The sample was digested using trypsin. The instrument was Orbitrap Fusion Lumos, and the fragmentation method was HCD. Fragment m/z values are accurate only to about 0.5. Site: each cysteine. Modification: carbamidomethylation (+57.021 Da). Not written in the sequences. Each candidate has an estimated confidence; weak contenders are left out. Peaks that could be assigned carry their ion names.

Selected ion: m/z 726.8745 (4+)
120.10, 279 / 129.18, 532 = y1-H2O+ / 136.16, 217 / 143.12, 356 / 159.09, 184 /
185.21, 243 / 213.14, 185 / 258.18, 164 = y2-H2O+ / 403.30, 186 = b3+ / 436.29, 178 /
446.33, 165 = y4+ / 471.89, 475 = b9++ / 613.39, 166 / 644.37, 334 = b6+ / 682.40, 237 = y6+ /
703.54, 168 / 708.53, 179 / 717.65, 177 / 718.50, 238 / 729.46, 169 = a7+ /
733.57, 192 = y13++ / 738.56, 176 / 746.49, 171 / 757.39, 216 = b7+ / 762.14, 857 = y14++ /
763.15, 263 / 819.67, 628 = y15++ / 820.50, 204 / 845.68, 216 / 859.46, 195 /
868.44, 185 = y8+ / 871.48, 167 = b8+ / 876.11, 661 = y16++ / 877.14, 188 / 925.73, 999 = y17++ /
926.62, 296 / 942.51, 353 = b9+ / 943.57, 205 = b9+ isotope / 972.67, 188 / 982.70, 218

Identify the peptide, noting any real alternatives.
ICEIAGINAIVLDGPEDQKADVHAVEK (confidence 99%)

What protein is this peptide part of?
Alanine--glyoxylate aminotransferase (A0A913XT10), residues 142 to 168.

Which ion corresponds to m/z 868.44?
Assignment for m/z 868.44: y8+, i.e. the last 8 residues (ADVHAVEK), charge 1+.

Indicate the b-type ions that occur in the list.
b3, b6, b7, b8 and b9.

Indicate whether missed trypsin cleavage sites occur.
1 altogether: after K19.